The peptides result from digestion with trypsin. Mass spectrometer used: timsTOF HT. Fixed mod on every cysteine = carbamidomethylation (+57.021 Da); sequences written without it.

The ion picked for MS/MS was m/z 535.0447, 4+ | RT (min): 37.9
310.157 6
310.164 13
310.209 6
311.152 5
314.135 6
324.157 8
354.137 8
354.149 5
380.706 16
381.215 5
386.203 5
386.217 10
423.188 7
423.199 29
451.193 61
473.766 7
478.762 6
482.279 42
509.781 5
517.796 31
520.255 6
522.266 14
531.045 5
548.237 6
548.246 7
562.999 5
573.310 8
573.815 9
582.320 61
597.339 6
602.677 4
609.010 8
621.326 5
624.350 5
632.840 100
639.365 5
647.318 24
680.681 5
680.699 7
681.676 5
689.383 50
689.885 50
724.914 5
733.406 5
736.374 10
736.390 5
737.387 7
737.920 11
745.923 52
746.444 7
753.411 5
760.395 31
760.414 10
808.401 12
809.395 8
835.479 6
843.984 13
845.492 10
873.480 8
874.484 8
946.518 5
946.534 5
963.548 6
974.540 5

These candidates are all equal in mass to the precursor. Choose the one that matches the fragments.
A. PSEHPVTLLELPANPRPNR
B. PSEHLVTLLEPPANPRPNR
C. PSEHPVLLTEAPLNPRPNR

Option C, PSEHPVLLTEAPLNPRPNR. For the b and y ions, the match counts are 15 for A, 10 for B and 22 for C.

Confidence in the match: high, 99%
Annotation: 386.217 (y3), 639.365 (y5), 753.411 (y6), 963.548 (y8), 482.279 (y8^2+), 517.796 (y9^2+), 582.320 (y10^2+), 632.840 (y11^2+), 689.383 (y12^2+), 745.923 (y13^2+), 843.984 (y15^2+), 562.999 (y15^3+), 680.699 (y18^3+), 314.135 (b3), 451.193 (b4), 548.246 (b5), 647.318 (b6), 324.157 (b6^2+), 760.395 (b7), 380.706 (b7^2+), 873.480 (b8), 974.540 (b9), 736.390 (y6-NH3), 946.518 (y8-NH3), 473.766 (y8-NH3^2+), 573.310 (y10-H2O^2+), 573.815 (y10-NH3^2+), 835.479 (y15-NH3^2+), 478.762 (b9-H2O^2+), 423.199 (a4), 845.492 (a8), 946.534 (a9), 689.885 (y12^2+ 13C), 874.484 (b8 13C)